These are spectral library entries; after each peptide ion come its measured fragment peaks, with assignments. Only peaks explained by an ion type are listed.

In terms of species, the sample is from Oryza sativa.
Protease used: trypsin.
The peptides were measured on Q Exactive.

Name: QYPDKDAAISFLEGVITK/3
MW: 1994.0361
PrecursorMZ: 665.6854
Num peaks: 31
120.081 100 immonium F
129.102 28 y1-H2O
136.076 26 immonium Y
147.113 30 y1
183.113 6 internal IS-H2O
201.124 6 internal IS
207.112 27 internal SF-CO
213.087 10 internal PD
230.150 9 y2-H2O
235.108 8 internal SF
243.133 6 internal LE
248.161 50 y2
264.135 63 a2
274.118 27 b2-H2O
292.128 13 b2
300.154 7 internal LEG
341.183 12 internal PDK
361.244 33 y3
371.230 6 y7-H2O++
386.200 7 internal KDAA
436.203 7 b8-H2O++
517.335 49 y5
536.752 9 b10-NH3++
598.285 54 internal PDKDAA
646.379 67 y6
759.464 54 y7
852.466 8 y16++
872.376 8 b8-NH3
889.403 26 b8
906.525 30 y8
993.562 64 y9
Estimated confidence: 0.99

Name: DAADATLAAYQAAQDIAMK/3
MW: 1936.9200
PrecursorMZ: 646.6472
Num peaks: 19
101.071 18 immonium Q
130.087 18 y1-NH3
136.076 100 immonium Y
147.113 41 y1
159.077 61 a2
187.072 66 b2
230.113 7 a3
258.107 8 b3
292.131 7 internal YQ
315.131 5 internal AQD
349.190 23 y3
373.138 8 b4
462.273 8 y4
577.300 6 y5
688.340 6 y6-NH3
776.393 21 y7
847.446 37 y8
958.456 6 y9-NH3
975.481 7 y9
Estimated confidence: 0.99

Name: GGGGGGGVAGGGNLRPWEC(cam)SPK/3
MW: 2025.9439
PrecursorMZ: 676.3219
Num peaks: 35
115.051 14 b2
129.103 20 y1-H2O
130.086 3 y1-NH3
133.043 2 immonium C(cam)
147.113 8 y1
154.061 2 b3-H2O
157.097 2 y3-H2O++
172.072 14 b3
201.098 13 a4
214.119 2 internal GGV
226.155 9 y2-H2O
229.094 14 b4
244.166 40 y2
258.120 2 a5
268.104 2 b5-H2O
271.140 5 internal GGGV
286.115 12 b5
325.126 12 b6-H2O
331.198 10 y3
343.137 5 b6
382.147 14 b7-H2O
400.161 2 b7
481.217 14 b8-H2O
491.228 10 y4
552.252 2 b9-H2O
700.845 9 y12++
729.353 56 y13++
755.860 3 y14-H2O++
764.870 100 y14++
814.401 16 y15++
842.915 21 y16++
871.424 20 y17++
899.936 16 y18++
928.446 7 y19++
956.954 3 y20++
Estimated confidence: 0.99

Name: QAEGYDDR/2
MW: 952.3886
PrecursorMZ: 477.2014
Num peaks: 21
101.072 10 a1
102.055 41 immonium E
112.087 5 immonium R-NH3
136.075 57 immonium Y
158.093 5 y1-NH3
159.077 6 internal EG-CO
172.108 24 a2
175.119 85 y1
182.093 40 b2-H2O
183.076 27 b2-NH3
187.072 27 internal EG
200.104 4 b2
290.146 100 y2
405.173 28 y3
468.198 41 precursor-H2O++
568.238 9 y4
625.257 42 y5
646.241 14 b6-H2O
736.285 18 y6-H2O
754.302 25 y6
825.342 8 y7
Estimated confidence: 0.99

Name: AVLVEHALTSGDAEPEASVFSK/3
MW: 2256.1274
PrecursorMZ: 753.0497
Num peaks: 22
102.055 11 immonium E
110.072 9 immonium H
120.081 9 immonium F
129.102 9 y1-H2O
143.118 49 a2
147.112 15 y1
171.113 42 b2
234.146 9 y2
284.199 6 b3
298.140 22 internal AEP
316.113 7 internal DAE
381.212 24 y3
432.729 66 y8++
480.272 6 y4
550.296 9 y5-NH3
638.349 28 y6
649.367 8 b6
720.404 14 b7
833.486 13 b8
864.445 100 y8
1193.617 13 b12
1393.706 8 b14
Estimated confidence: 0.99

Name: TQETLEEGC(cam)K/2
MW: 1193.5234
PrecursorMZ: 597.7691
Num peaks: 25
101.072 6 immonium Q
129.103 36 y1-H2O
130.086 14 y1-NH3
147.113 35 y1
187.144 5 internal TL-CO
202.118 7 a2
212.103 32 b2-H2O
213.087 15 b2-NH3
215.140 6 internal TL
230.114 100 b2
307.142 15 y2
342.129 6 b3-NH3
344.181 4 internal ETL
359.156 15 b3
364.166 54 y3
475.196 7 y4-H2O
493.208 41 y4
538.238 18 y9-H2O++
604.236 7 y5-H2O
622.252 32 y5
735.332 27 y6
836.382 48 y7
947.407 24 y8-H2O
965.424 61 y8
1076.453 5 y9-NH3
Estimated confidence: 0.99